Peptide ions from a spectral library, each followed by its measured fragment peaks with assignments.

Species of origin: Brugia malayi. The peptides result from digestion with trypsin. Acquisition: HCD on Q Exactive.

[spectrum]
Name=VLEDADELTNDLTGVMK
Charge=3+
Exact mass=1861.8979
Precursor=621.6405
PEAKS
{101.071, 12%}
{102.055, 21%} <Imm-E>
{104.053, 21%} <Imm-M>
{110.071, 28%}
{120.081, 62%}
{129.066, 10%}
{129.102, 51%} <y1-H2O>
{130.086, 29%} <y1-NH3>
{136.076, 40%}
{141.066, 13%} <int(TG-H2O)>
{147.113, 43%} <y1>
{157.097, 9%} <int(GV)>
{159.076, 28%} <int(TG)>
{159.091, 12%}
{173.128, 20%}
{175.119, 21%}
{183.149, 10%}
{185.165, 100%} <a2>
{187.071, 29%} <int(DA)>
{187.144, 14%} <int(LT-CO)>
{197.128, 15%} <int(LT-H2O)>
{199.071, 15%}
{201.123, 22%} <int(DL-CO)>
{203.102, 14%}
{211.143, 12%}
{213.160, 45%} <b2>
{215.139, 24%} <int(LT)>
{216.098, 15%} <int(TN)>
{227.066, 15%} <int(ED-H2O)>
{229.118, 9%} <int(DL)>
{230.077, 13%} <int(ND)>
{231.097, 22%}
{235.118, 10%}
{243.134, 20%} <int(LE)>
{245.076, 32%} <int(ED)>
{258.144, 17%} <int(TGV)>
{276.101, 13%}
{278.153, 46%} <y2>
{298.102, 9%} <int(EDA-H2O)>
{302.098, 13%} <int(DAD)>
{316.113, 13%} <int(EDA)>
{331.123, 13%} <int(TND)>
{355.124, 11%}
{358.160, 17%} <int(LED)>
{369.176, 10%}
{377.221, 10%} <y3>
{387.186, 10%} <int(DLTG)>
{413.129, 12%}
{426.198, 12%}
{431.140, 15%} <int(EDAD)>
{434.242, 35%} <y4>
{528.266, 9%} <b5>
{535.289, 45%} <y5>
{544.223, 10%}
{643.294, 22%} <b6>
{648.372, 27%} <y6>
{763.401, 28%} <y7>
{772.335, 30%} <b7>
{817.378, 12%}
{828.492, 12%}
{877.445, 45%} <y8>
{961.458, 10%} <y9-NH3>
{978.487, 37%} <y9>
{1226.593, 10%}
Posterior probability: 99%